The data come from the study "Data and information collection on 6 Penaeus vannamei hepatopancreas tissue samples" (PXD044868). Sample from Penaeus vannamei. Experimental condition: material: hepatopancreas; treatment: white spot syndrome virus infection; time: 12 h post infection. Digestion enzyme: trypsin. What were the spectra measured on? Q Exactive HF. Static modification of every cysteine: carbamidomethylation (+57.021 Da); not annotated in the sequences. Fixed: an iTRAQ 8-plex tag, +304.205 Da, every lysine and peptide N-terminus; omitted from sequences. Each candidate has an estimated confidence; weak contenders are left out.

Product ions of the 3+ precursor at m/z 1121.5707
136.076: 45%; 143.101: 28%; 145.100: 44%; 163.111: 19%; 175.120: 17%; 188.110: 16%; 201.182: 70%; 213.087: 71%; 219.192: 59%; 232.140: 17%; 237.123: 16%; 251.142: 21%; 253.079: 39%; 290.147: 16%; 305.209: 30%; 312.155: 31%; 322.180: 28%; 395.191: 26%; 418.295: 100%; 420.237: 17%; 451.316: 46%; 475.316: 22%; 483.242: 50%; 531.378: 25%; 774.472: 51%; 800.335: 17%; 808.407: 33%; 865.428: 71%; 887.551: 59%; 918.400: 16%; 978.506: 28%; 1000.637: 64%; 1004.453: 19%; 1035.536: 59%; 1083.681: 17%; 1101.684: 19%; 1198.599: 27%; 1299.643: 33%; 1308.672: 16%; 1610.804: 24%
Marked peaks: y1 +R (175.120), y2 +G (232.140), y4 +NH (483.242), y7 +PLD (808.407), y8 +G (865.428), y9 +L (978.506), y10 +G (1035.536), y11 +Y (1198.599), y12 +T (1299.643), y15 +PDV (1610.804), b1 +L (418.295), b2 +L (531.378), b4 +QD (774.472), b5 +L (887.551), b6 +I (1000.637), b7 +T (1101.684), b7-H2O (1083.681), internal-PD (213.087), internal-PDV (312.155), immonium Y (136.076)
Top hit: LLQDLITYDDEEPDVTYGLGPLDNHGR
Confidence in the match: very likely, 90%
Calculated monoisotopic mass: 3361.6621 Da | Share of listed intensity explained: 60% | Source protein: Pyridoxal-dependent decarboxylase domain-containing protein 1 (C7M84_002438, A0A423TQV1) | Measured neutral mass: 3361.690 Da | Residues whose order the peaks leave open: Q3-D4, Y8-E12, P13-V15, P21-D23, N24-H25